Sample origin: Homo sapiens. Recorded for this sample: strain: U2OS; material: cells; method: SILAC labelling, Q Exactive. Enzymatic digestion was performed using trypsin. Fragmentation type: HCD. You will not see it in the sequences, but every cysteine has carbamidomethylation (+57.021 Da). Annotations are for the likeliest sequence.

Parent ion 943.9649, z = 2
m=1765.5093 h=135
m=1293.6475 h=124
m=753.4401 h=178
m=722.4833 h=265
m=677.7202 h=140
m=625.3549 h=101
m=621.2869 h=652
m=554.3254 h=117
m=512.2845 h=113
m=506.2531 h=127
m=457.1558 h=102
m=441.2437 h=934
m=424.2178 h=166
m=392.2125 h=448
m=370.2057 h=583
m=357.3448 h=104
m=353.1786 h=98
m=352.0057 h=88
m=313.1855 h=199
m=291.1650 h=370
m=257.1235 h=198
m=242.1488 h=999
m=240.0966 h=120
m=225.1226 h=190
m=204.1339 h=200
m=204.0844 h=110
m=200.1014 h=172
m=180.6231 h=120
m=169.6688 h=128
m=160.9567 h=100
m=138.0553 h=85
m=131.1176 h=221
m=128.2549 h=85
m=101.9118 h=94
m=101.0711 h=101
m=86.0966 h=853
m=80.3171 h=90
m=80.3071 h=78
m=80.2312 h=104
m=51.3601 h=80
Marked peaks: {"y2": 204.13, "y3": 291.17, "y4": 392.21, "y5": 506.25, "y6": 621.29, "b2": 242.15, "b3": 370.21, "b4": 441.24, "b5": 554.33, "b6": 625.35, "b2-NH3": 225.12, "b3-NH3": 353.18, "b4-NH3": 424.22, "int QA": 200.10, "int QQ": 257.12, "int QAL": 313.19, "Imm-L/I": 86.10, "Imm-Q": 101.07}
Best hit: LQQALAEQQQQN(+0.98)NTSGK - 75% or LQQALAEQQQQNN(+0.98)TSGK - 10%
Positional isomers that this scan does not fully resolve.
From protein: Mediator of RNA polymerase II transcription subunit 31 (MED31, Q9Y3C7)